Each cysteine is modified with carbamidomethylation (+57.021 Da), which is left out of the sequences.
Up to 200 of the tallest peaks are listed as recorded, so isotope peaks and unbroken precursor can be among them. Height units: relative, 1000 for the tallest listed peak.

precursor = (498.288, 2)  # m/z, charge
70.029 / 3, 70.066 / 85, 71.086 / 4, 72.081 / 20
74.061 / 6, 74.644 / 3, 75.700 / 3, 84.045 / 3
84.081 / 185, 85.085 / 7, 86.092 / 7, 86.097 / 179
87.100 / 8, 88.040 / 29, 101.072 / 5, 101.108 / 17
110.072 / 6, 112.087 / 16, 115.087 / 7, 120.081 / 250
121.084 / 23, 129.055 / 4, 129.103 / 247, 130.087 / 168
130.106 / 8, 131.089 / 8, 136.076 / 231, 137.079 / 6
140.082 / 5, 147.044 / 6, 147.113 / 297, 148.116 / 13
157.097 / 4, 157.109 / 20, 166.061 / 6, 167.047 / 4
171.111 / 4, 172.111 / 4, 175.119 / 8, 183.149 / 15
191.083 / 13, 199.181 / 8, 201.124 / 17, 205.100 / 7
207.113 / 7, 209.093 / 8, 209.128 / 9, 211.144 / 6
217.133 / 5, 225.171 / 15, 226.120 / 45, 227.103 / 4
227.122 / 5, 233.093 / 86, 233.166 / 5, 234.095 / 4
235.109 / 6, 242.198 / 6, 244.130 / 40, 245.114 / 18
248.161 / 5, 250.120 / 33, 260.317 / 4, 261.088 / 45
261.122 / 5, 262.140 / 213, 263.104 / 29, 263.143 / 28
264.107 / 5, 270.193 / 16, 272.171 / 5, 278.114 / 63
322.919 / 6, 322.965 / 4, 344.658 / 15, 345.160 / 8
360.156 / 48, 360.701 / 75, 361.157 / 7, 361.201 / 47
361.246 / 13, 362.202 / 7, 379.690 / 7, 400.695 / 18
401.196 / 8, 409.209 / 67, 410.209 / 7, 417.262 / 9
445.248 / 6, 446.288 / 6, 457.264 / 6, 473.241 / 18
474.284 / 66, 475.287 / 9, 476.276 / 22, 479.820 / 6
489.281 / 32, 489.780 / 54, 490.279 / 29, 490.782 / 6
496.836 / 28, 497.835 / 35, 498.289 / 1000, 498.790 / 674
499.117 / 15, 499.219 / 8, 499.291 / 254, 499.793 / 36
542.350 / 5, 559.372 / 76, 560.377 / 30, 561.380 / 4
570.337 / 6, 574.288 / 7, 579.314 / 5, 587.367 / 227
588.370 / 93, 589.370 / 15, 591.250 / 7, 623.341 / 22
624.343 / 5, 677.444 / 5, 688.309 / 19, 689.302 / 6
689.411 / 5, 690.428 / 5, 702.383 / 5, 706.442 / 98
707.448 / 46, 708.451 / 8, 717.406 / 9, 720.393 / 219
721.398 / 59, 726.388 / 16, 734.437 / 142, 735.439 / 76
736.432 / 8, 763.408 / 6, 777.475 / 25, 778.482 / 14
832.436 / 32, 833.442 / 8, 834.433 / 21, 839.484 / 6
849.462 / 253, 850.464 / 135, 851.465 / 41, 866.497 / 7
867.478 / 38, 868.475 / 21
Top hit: RIFGLFDK (0.99)
Share of listed intensity explained: 74% | Backbone bonds with an ion: 6 of 7 | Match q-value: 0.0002 | Order not fixed by the main ion series: R1-I2
What each peak is:
* 84.081 = Imm-K-NH3
* 85.085 = Imm-K-NH3 iso1
* 86.097 = Imm-L/I
* 87.100 = Imm-L/I iso1
* 88.040 = Imm-D
* 101.108 = Imm-K
* 112.087 = Imm-R-NH3
* 120.081 = Imm-F
* 121.084 = Imm-F iso1
* 129.103 = y1-H2O
* 130.087 = y1-NH3
* 130.106 = y1-H2O iso1
* 131.089 = y1-NH3 iso1
* 147.113 = y1
* 148.116 = y1 iso1
* 235.109 = int(FD-CO)
* 242.198 = a2
* 244.130 = y2-H2O
* 245.114 = y2-NH3
* 262.140 = y2
* 263.104 = int(FD)
* 263.143 = y2 iso1
* 264.107 = int(FD) iso1
* 270.193 = b2
* 409.209 = y3
* 410.209 = y3 iso1
* 417.262 = b3
* 446.288 = a4
* 474.284 = b4
* 475.287 = b4 iso1
* 489.281 = precursor-H2O++
* 498.289 = precursor++
* 498.790 = precursor++ iso1
* 499.291 = precursor++ iso2
* 499.793 = precursor++ iso3
* 559.372 = a5
* 560.377 = a5 iso1
* 561.380 = a5 iso2
* 570.337 = b5-NH3
* 579.314 = y5
* 587.367 = b5
* 588.370 = b5 iso1
* 589.370 = b5 iso2
* 706.442 = a6
* 707.448 = a6 iso1
* 708.451 = a6 iso2
* 717.406 = b6-NH3
* 726.388 = y6
* 734.437 = b6
* 735.439 = b6 iso1
* 832.436 = b7-NH3
* 833.442 = b7-NH3 iso1
* 849.462 = b7
* 850.464 = b7 iso1
* 851.465 = b7 iso2

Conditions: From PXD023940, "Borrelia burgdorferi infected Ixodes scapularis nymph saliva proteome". The sample: organism: Ixodes scapularis; material: saliva. Proteins were subjected to digestion with trypsin. Recorded on Q Exactive.